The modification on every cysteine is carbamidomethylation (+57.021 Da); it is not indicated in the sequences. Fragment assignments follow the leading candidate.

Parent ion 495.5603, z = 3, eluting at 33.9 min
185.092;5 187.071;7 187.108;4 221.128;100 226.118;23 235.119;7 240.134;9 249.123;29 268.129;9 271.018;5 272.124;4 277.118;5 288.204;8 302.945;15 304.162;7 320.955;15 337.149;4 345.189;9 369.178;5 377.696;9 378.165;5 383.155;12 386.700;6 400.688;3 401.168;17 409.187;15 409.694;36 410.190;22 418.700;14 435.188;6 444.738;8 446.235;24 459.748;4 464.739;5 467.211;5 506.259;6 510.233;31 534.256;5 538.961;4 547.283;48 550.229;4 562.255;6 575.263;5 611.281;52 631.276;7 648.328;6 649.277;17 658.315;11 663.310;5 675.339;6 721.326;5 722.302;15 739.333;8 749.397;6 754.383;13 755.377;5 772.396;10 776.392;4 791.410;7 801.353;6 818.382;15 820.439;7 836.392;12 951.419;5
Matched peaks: 409.187 -> y3 +SM(+15.99)R; 510.233 -> y4 +T; 611.281 -> y5 +T; 739.333 -> y6 +Q; 836.392 -> y7 +P; 418.700 -> y7++; 951.419 -> y8 +D; 249.123 -> b2 +TF; 378.165 -> b3 +E; 435.188 -> b4 +G; 534.256 -> b5 +V; 649.277 -> b6 +D; 345.189 -> y3-CH4SO; 446.235 -> y4-CH4SO; 547.283 -> y5-CH4SO; 675.339 -> y6-CH4SO; 721.326 -> y6-H2O; 772.396 -> y7-CH4SO; 818.382 -> y7-H2O; 386.700 -> y7-CH4SO++; 409.694 -> y7-H2O++; 410.190 -> y7-NH3++; 467.211 -> y8-H2O++; 631.276 -> b6-H2O; 221.128 -> a2; 506.259 -> a5; 187.071 -> int(EG); 226.118 -> int(PQ); 272.124 -> int(GVD); 277.118 -> int(FE); 369.178 -> int(GVDP); 401.168 -> int(EGVD)
Putative peptide: TFEGVDPQTTSM(+15.99)R
Estimated probability: 99%
Molecular formula: C61H97N17O24S; Calculated mass: 1483.6613 Da; Precursor error: -1.5 ppm; Intensity explained: 70%; Protein: Rab GDP dissociation inhibitor alpha (GDI1, P31150); Protein positions: 157-169; Species: Homo sapiens; Order not shown by the fragments: T1-F2, S11-R13

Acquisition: The sample is from Homo sapiens. Conditions of this sample: material: exosomes (extracellular vesicles) from AML blasts; clinical group: acute myeloid leukemia; method: LC-MS/MS, Q Exactive. Cleavage enzyme: trypsin. The technique used to fragment the peptides was HCD.